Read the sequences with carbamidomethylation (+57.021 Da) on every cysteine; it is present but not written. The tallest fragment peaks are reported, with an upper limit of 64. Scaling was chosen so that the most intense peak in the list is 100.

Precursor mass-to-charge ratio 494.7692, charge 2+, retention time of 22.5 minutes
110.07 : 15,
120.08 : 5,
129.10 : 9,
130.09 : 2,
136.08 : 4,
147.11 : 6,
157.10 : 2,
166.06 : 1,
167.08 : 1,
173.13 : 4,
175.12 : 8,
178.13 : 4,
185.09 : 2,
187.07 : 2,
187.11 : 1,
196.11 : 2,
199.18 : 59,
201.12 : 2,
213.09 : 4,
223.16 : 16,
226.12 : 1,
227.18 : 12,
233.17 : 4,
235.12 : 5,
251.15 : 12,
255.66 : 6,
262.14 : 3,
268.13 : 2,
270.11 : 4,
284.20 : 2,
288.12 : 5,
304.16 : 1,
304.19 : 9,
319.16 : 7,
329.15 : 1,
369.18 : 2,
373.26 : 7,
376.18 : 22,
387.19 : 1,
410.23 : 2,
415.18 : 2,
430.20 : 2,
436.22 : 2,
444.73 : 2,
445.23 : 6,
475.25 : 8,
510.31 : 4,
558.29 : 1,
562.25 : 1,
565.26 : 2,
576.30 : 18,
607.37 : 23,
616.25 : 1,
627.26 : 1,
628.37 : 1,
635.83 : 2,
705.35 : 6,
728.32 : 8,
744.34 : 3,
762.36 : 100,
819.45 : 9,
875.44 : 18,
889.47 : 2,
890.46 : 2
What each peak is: 147.11 (y1 +K) | 262.14 (y2 +D) | 319.16 (y3 +G) | 376.18 (y4 +G) | 475.25 (y5 +V) | 576.30 (y6 +T) | 705.35 (y7 +E) | 762.36 (y8 +G) | 875.44 (y9 +L) | 227.18 (b2 +LL) | 284.20 (b3 +G) | 129.10 (y1-H2O) | 130.09 (y1-NH3) | 558.29 (y6-H2O) | 199.18 (a2) | 157.10 (internal-VG) | 173.13 (internal-TV-CO) | 187.07 (internal-GE) | 201.12 (internal-TV) | 270.11 (internal-GET-H2O) | 288.12 (internal-GET) | 329.15 (internal-VGGD) | 387.19 (internal-GETV)
Putative peptide: LLGETVGGDK (0.99)
Mods: none
Precursor error: +0.2 ppm
Share of listed intensity explained: 61%
From protein: Ankyrin repeat and SOCS box protein 6 (ASB6, Q9NWX5)
Location: 220-229
Taxon: Homo sapiens
Precursor neutral mass: 987.524 Da
Residues the ladder does not order: none

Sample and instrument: Sample origin: Homo sapiens. The fragmentation method was HCD.